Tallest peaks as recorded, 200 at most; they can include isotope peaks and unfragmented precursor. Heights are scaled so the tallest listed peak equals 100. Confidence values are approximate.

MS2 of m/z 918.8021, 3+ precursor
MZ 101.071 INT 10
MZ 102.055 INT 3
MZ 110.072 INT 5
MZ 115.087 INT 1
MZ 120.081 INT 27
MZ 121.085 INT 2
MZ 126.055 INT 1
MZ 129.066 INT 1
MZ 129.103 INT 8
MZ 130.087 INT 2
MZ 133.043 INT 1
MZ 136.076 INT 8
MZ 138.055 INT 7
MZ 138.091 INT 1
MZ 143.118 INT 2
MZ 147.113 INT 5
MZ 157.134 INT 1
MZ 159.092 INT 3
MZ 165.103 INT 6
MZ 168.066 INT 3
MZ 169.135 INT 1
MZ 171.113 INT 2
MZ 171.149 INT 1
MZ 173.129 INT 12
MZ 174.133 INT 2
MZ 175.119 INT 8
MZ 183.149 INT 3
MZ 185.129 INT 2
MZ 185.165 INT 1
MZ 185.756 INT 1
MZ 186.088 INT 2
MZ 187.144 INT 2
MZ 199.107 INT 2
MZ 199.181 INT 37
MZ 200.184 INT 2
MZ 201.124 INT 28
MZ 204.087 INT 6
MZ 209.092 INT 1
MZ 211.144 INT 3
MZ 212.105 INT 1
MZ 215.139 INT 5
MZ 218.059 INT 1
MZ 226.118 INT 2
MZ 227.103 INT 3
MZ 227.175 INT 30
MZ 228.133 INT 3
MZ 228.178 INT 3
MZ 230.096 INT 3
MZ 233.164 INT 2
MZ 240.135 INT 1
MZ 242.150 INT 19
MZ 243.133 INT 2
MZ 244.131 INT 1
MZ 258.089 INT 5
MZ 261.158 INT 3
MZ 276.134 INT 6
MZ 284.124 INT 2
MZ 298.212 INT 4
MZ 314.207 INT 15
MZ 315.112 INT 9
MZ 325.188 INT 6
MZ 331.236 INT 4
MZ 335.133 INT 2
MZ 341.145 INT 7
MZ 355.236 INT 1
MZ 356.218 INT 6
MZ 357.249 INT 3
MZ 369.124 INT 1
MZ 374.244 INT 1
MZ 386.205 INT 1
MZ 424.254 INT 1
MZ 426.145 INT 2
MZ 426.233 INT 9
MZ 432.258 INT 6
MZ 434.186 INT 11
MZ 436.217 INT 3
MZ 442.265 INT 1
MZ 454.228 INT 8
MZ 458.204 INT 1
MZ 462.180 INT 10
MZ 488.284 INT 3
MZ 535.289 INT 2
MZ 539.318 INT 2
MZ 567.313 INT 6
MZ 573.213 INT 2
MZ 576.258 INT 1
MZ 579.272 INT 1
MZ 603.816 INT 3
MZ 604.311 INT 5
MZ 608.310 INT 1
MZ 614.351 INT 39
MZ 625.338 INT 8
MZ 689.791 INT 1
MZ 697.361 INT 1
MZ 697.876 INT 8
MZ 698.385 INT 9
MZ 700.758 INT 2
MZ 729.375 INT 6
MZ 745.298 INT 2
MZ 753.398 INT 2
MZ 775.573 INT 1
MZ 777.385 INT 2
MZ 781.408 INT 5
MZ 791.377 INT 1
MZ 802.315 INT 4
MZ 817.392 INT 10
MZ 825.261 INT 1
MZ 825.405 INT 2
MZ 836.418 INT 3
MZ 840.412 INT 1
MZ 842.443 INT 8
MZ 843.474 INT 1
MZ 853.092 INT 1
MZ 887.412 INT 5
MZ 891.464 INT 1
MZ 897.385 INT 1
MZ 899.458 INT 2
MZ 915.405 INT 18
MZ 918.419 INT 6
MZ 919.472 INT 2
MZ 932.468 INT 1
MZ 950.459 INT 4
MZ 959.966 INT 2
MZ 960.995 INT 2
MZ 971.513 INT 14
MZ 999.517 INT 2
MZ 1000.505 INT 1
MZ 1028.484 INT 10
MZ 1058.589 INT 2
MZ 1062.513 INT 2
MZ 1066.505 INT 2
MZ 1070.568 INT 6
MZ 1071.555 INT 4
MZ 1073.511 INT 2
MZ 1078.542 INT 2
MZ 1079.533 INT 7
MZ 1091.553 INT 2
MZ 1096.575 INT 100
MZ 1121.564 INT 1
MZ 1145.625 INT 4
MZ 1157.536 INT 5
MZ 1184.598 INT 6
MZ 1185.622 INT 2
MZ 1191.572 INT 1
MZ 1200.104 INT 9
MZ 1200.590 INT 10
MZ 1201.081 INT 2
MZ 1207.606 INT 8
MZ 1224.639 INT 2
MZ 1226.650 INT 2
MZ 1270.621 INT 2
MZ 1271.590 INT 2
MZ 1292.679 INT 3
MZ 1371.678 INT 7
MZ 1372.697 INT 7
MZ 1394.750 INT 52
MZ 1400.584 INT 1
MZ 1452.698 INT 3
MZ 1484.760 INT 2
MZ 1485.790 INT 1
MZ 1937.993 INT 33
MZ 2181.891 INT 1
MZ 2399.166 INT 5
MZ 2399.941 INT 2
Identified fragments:
m/z 101.071: immonium Q
m/z 102.055: immonium E
m/z 110.072: immonium H
m/z 120.081: immonium F
m/z 121.085: immonium F 13C
m/z 129.103: y1-18
m/z 130.087: y1-17
m/z 133.043: immonium C(cam)
m/z 147.113: y1
m/z 199.181: a2
m/z 200.184: a2 13C
m/z 227.175: b2
m/z 228.178: b2 13C
m/z 244.131: y2-17
m/z 261.158: y2
m/z 284.124: int PGE
m/z 315.112: int PC(cam)G
m/z 341.145: int PGEG
m/z 356.218: b3
m/z 374.244: y3
m/z 454.228: int PGEGI
m/z 462.180: int PC(cam)GF
m/z 488.284: y4
m/z 567.313: int PGEGII
m/z 603.816: y11-18^2
m/z 604.311: y11-17^2
m/z 608.310: y5-17
m/z 625.338: y5
m/z 817.392: b7
m/z 960.995: y18-17^2
m/z 999.517: y9
m/z 1071.555: y20^2
m/z 1079.533: y10-17
m/z 1096.575: y10
m/z 1157.536: b11
m/z 1191.572: y22-17^2
m/z 1200.104: y22^2
m/z 1207.606: y11-17
m/z 1224.639: y11
m/z 1270.621: b12
m/z 1371.678: y12
m/z 1484.760: y13
m/z 1937.993: y18
m/z 2399.166: y22
Best match: LLEPC(cam)GFPGEGIIFQPTSSVHNLNK
Probability: 0.99
Modifications: carbamidomethylation on C5; Share of listed intensity explained: 44%; Cleavages seen: 15 of 24; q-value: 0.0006; Species: Trypanosoma brucei; Neutral mass: 2753.384 Da

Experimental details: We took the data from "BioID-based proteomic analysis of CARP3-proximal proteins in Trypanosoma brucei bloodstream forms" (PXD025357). The analysed material came from Trypanosoma brucei. Recorded for this sample: material: cells; time: bloodstream form. Digestion was done with trypsin. MS/MS acquired on Q Exactive. Processing: isotope clusters collapsed and converted to charge 1; other peaks left as measured.